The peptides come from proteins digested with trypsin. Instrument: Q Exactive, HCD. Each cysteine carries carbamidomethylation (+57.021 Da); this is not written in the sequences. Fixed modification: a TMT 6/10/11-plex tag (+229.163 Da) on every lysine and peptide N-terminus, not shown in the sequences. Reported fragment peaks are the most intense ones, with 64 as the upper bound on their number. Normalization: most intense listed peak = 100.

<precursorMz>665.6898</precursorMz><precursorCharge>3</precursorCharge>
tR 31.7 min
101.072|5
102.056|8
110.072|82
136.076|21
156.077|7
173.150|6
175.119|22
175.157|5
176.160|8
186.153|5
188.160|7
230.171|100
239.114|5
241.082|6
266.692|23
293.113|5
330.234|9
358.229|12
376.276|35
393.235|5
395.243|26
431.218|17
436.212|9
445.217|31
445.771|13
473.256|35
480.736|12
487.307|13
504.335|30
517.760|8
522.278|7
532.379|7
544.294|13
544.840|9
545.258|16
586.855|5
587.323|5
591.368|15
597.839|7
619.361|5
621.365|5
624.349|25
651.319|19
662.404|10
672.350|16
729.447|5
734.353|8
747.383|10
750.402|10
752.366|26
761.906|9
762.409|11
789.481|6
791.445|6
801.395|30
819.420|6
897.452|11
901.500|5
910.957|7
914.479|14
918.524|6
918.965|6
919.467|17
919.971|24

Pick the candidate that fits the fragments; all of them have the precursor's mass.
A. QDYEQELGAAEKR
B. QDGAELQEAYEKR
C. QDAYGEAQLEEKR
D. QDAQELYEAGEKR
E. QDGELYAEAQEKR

Pick D, QDAQELYEAGEKR.

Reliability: high, 99%
Fragment matches:
m/z 230.17: whole tag
m/z 473.26: b2
m/z 801.40: b5
m/z 395.24: y5(2+)
m/z 266.69: y2(2+)
m/z 175.12: y1
m/z 136.08: Y immonium
m/z 672.35: b4
m/z 914.48: b6
m/z 544.29: b3
m/z 358.23: b1
m/z 762.41: y11(2+)+i
m/z 897.45: b6-17
m/z 330.23: a1
m/z 761.91: y11(2+)
m/z 102.06: E immonium
m/z 532.38: y2
m/z 597.84: y8(2+)
m/z 789.48: y5
m/z 918.52: y6
m/z 819.42: y12(2+)
m/z 101.07: Q immonium
m/z 901.50: y6-17